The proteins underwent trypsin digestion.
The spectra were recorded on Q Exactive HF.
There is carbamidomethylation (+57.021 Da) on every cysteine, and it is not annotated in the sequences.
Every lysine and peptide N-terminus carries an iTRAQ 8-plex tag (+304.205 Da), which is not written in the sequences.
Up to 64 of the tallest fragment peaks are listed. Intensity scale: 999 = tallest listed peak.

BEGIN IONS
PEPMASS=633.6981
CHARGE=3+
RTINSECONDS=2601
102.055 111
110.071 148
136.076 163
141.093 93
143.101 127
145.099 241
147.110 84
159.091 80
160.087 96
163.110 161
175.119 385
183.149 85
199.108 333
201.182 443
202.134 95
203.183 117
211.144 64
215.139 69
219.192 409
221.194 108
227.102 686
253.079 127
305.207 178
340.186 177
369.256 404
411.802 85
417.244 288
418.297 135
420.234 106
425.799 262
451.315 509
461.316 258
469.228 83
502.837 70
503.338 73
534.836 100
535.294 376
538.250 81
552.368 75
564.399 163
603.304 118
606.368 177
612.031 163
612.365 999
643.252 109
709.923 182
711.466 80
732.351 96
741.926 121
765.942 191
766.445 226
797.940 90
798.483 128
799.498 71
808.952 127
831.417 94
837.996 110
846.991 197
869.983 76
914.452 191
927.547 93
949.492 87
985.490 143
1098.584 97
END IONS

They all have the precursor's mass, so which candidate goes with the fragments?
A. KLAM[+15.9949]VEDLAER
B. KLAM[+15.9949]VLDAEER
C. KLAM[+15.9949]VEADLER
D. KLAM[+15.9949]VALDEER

(C)
The number of matched b and y ions is 9 for A, 8 for B, 11 for C and 8 for D.

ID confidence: confident
Peak assignments: 102.055 -> Imm-E | 175.119 -> y1 | 369.256 -> b1 2+ | 417.244 -> y3 | 425.799 -> b2 2+ | 461.316 -> b3 2+ | 534.836 -> b4 2+ | 603.304 -> y5 | 612.365 -> precursor-CH4SO 3+ | 732.351 -> y6 | 741.926 -> b8 2+ | 798.483 -> b9 2+ | 831.417 -> y7 | 914.452 -> y8-CH4SO | 985.490 -> y9-CH4SO